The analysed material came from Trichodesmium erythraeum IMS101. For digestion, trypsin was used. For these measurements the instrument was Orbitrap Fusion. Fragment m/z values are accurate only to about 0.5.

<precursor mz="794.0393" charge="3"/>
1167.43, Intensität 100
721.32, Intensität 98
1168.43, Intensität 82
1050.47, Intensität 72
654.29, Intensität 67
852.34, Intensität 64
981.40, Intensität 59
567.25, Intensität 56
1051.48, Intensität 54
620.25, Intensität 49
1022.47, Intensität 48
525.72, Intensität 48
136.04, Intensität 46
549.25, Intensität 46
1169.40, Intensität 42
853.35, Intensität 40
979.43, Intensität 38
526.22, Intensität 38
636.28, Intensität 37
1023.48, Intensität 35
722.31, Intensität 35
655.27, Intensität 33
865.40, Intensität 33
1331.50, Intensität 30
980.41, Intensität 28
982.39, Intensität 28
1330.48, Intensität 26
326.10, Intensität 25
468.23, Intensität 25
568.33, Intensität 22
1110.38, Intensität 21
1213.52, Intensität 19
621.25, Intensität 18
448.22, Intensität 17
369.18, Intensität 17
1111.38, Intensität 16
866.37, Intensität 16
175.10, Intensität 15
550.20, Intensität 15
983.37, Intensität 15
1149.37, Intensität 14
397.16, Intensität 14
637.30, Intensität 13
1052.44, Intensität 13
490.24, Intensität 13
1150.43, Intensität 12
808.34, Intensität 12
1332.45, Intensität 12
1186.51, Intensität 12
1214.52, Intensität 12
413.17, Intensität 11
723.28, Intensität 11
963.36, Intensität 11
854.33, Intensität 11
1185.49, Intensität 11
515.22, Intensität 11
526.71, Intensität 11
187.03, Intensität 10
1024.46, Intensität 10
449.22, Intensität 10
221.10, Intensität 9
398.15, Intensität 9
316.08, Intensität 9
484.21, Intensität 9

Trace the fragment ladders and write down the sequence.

The precursor's neutral mass is 2379.096 Da, given m/z 794.0393 and charge 3+.

Starting from water plus a proton (19.018), the y series reads from the C-terminus:
y1 175.10: +156.08 = R
y3 448.22: +273.12 = maybe C(+57.02) + L/I, or S + W; order not shown
y4 549.25: +101.03 = T
y5 620.25: +71.00 = A
y6 721.32: +101.07 = T
y7 852.34: +131.02 = M
y8 981.40: +129.06 = E
y9 1110.38: +128.98 = E
y10 1167.43: +57.05 = G
y11 1330.48: +163.05 = Y
Taking the last y ion from MH+ leaves 1049.62 = an unresolved gap

b ions, from the N-terminus, starting at a proton (1.007):
b 369.18: +368.17 = an unresolved gap
b 468.23: +99.05 = V
b 567.25: +99.02 = V
b 654.29: +87.04 = S
b 808.34: +154.05 = maybe G + P; order not shown
b 865.40: +57.06 = G
b 979.43: +114.03 = N
b 1050.47: +71.04 = A
b 1213.52: +163.05 = Y

Together the steps give [368.17]VVS[154.05]GNAYGEEMTAT[273.12]R, with each open stretch written as its mass.

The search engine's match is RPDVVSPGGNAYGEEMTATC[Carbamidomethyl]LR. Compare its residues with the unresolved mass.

368.17 = RPD (calculated 368.181)
154.05 = PG (calculated 154.074)
273.12 = C[Carbamidomethyl]L (calculated 273.115)
Total: 2379.095 Da calculated, 2379.096 Da from the precursor.

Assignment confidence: firm
Ion assignments:
* 175.10 = y1
* 448.22 = y3
* 549.25 = y4
* 620.25 = y5
* 721.32 = y6
* 852.34 = y7
* 981.40 = y8
* 1110.38 = y9
* 1167.43 = y10
* 1330.48 = y11
* 369.18 = b3
* 468.23 = b4
* 567.25 = b5
* 654.29 = b6
* 808.34 = b8
* 865.40 = b9
* 979.43 = b10
* 490.24 = b10(2+)
* 1050.47 = b11
* 525.72 = b11(2+)
* 1213.52 = b12
* 963.36 = y8-H2O
* 1149.37 = y10-H2O
* 636.28 = b13(2+) or b6-H2O
* 136.04 = immonium Y
* 568.33 = b5+i
* 621.25 = y5+i
* 655.27 = b6+i
* 722.31 = y6+i
* 853.35 = y7+i
* 866.37 = b9+i
* 980.41 = b10+i
* 982.39 = y8+i
* 1051.48 = b11+i
* 1111.38 = y9+i
* 1168.43 = y10+i
* 1214.52 = b12+i